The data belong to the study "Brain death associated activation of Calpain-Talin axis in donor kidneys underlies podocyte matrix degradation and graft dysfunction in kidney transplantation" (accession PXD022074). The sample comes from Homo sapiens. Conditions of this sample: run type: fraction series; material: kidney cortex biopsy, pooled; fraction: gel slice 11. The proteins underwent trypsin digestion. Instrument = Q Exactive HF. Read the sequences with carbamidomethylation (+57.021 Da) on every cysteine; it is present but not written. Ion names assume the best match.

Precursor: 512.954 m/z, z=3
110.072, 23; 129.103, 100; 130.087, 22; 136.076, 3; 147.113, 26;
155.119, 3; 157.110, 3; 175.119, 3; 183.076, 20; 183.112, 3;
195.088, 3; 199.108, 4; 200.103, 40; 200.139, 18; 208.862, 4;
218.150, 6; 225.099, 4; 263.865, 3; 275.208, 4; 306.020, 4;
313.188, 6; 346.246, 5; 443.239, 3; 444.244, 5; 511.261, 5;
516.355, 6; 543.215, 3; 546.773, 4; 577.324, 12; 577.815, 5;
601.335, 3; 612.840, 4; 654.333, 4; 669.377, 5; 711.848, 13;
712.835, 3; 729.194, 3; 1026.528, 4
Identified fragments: y1 (147.113) | y2 (275.208) | y3 (346.246) | y5 (516.355) | y11++ (577.324) | y12++ (612.840) | y13++ (669.377) | b2 (200.103) | b3 (313.188) | b10++ (511.261) | b11++ (546.773) | y1-H2O (129.103) | y1-NH3 (130.087) | b2-NH3 (183.076) | internal GH (195.088) | internal AK (200.139) | immonium H (110.072)
Call: AQLAKAEDGHAVAKK (99%)
PTMs: none
Elemental formula: C66H113N21O21
Theoretical neutral mass: 1535.8420 Da
Matched intensity: 78%
Cleavages seen: 8 of 14
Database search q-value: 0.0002
Source protein: Lamin-B2 (LMNB2, Q03252)
Protein positions: 182-196
Taxon: Homo sapiens
Residues whose order the peaks leave open: A1-Q2, K5-H10